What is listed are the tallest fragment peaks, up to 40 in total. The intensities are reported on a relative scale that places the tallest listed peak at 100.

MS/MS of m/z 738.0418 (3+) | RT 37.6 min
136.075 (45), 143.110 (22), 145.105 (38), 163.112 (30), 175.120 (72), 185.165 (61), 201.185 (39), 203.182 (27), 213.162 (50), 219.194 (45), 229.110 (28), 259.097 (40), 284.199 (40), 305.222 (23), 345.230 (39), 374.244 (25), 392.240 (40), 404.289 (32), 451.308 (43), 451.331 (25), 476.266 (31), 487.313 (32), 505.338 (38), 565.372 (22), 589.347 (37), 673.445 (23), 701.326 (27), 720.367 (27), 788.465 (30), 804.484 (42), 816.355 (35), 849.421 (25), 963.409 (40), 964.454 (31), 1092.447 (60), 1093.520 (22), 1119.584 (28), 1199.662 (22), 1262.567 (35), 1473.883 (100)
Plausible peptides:
1. [+304.2054]-SILGEEGEEDEMLMAVR, 0.99
Theoretical neutral mass: 2211.0706 Da; Mass error: +14.9 ppm; Matched intensity: 32%; Backbone bonds with an ion: 10 of 16; Measured neutral mass: 2211.104 Da; Residues whose order the peaks leave open: L3-E5, E6-E8, E11-M12, A15-V16
Assignments:
175.120  y1
284.199  ILG internal
345.230  y3
392.240  b1
476.266  y4
487.313  b2-H2O
505.338  b2
589.347  y5
804.484  b5
849.421  y7
964.454  y8
1093.520  y9
1119.584  b8

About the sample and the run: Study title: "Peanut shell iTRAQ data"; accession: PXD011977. organism=Arachis hypogaea. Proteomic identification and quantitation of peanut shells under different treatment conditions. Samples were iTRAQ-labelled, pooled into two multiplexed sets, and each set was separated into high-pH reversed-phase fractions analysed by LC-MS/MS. Sample conditions: run type: fraction series; material: shell; extract: high-pH reversed-phase peptide fraction; itraq channels: mixed treatment conditions. Proteolysis: trypsin. The spectra were recorded on TripleTOF 5600.